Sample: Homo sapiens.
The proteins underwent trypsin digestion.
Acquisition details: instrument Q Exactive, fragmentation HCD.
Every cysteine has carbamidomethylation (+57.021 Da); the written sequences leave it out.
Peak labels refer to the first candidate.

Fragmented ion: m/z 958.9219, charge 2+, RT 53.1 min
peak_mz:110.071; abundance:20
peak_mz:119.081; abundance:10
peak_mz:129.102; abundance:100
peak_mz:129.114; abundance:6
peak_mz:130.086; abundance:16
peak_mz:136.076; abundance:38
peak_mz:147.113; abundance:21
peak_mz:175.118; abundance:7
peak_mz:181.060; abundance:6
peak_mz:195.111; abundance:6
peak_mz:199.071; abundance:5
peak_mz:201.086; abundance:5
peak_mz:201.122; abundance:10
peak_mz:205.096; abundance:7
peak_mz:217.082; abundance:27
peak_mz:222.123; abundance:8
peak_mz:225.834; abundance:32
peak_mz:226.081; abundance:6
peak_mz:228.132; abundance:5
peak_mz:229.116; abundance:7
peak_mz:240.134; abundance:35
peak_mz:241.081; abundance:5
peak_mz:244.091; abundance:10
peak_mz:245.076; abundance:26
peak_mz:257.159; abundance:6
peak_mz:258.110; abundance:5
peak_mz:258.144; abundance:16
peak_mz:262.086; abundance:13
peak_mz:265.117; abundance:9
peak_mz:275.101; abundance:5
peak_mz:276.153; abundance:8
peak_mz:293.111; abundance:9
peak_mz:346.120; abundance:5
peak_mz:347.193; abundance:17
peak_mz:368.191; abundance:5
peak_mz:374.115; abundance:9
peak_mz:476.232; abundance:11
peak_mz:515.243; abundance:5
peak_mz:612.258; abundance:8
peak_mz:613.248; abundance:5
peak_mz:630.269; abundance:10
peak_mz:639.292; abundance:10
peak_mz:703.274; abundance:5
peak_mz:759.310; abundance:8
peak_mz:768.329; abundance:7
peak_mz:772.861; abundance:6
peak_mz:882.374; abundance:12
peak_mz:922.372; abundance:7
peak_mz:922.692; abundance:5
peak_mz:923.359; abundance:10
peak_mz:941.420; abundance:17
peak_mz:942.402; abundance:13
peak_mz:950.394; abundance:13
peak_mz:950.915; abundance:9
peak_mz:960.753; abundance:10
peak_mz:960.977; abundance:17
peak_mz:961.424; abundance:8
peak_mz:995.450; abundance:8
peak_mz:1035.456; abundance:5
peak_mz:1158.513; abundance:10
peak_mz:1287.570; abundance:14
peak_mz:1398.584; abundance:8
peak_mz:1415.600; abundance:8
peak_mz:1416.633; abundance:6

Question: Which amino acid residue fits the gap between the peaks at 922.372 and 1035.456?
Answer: Measured gap 113.084 versus residue mass 113.084: a match to leucine or isoleucine (L/I).

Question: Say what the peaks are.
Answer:
129.102	y1-H2O
130.086	y1-NH3
136.076	Y immonium
147.113	y1
201.086	internal EA
217.082	a2
226.081	internal NE-H2O
228.132	internal LN
244.091	internal NE
245.076	b2
257.159	internal KQ
258.144	y2-H2O
265.117	internal EY-CO
275.101	internal EY-H2O
276.153	y2
293.111	internal EY
346.120	a3
347.193	y3
374.115	b3
476.232	y4
515.243	internal EEKQ
612.258	b5-H2O
613.248	b5-NH3
630.269	b5
639.292	y5
759.310	b6
768.329	y6
882.374	y7
922.372	b7
950.394	p-NH3^2+
995.450	y8
1035.456	b8
1158.513	y9
1287.570	y10
1398.584	y11-NH3
1415.600	y11

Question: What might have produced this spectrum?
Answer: DEEKQEYLNEYEAEK, 99%

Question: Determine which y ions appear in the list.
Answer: y1, y2, y3, y4, y5, y6, y7, y8, y9, y10 and y11.